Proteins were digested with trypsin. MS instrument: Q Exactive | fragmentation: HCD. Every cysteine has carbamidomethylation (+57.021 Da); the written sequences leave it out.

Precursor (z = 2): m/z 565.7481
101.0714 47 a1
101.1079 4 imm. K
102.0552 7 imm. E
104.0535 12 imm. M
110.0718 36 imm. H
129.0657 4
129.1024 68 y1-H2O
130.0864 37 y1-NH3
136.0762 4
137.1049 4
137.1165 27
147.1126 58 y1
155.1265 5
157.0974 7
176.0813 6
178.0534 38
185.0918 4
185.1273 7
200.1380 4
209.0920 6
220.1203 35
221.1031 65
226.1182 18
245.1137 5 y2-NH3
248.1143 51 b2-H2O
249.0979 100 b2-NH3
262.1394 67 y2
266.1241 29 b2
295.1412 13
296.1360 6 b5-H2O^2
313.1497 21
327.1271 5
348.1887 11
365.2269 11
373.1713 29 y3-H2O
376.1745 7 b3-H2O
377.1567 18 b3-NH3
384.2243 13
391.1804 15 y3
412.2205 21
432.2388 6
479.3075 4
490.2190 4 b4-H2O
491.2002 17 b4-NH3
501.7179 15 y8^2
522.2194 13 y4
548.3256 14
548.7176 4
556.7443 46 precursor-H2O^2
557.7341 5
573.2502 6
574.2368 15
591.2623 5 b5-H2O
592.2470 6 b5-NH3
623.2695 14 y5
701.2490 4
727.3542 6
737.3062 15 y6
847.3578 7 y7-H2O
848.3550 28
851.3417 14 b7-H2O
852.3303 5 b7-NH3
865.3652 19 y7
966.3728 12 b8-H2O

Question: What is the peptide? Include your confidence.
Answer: {"QHQNTMEDK": 0.99}